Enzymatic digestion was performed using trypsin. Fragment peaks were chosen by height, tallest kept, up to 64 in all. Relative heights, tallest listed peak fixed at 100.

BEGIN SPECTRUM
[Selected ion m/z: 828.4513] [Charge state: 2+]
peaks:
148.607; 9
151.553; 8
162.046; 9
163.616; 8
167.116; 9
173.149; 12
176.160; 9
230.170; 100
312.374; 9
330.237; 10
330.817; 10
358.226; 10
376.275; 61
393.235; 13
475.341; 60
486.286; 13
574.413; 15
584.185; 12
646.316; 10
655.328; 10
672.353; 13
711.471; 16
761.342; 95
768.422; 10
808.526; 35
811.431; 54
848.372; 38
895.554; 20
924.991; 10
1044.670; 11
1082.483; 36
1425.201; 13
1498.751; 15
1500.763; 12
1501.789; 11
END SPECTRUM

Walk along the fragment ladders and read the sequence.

In neutral form, the 2+ precursor at m/z 828.4513 has a mass of 1654.888 Da.

y series, C-terminal end first, starting from the mass of water plus a proton (19.018):
y1 376.275: +357.257 = K(+229.16)
y2 475.341: +99.066 = V
y3 574.413: +99.072 = V
y4 711.471: +137.058 = H
y5 808.526: +97.055 = P
y6 895.554: +87.028 = S
From: last y ion; to: whole peptide (MH+); difference: 760.34 = a stretch that the mass alone does not identify

Stepping through the b ions from the N-terminus, beginning from a proton (1.007):
b1 358.226: +357.219 = Q with the terminal +229.16
b2 486.286: +128.060 = Q
b3 646.316: +160.030 = C(+57.02)
b4 761.342: +115.026 = D
b5 848.372: +87.030 = S
b7 1082.483: +234.111 = possibly A + Y, or F + S, or H + P (order not shown)
The gap from the last b ion to the whole peptide (MH+, less water) is 555.40, which corresponds to a stretch that the mass alone does not identify

The match is [+229.1629]-QQC[+57.0215]DSPHVVK[+229.1629] (calculated mass 1654.887 Da).

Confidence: confident
Interpreted peaks: {"230.17": "whole tag", "330.24": "a1", "358.23": "b1", "376.28": "y1", "475.34": "y2", "486.29": "b2", "574.41": "y3", "646.32": "b3", "711.47": "y4", "761.34": "b4", "808.53": "y5", "848.37": "b5", "895.55": "y6", "1082.48": "b7"}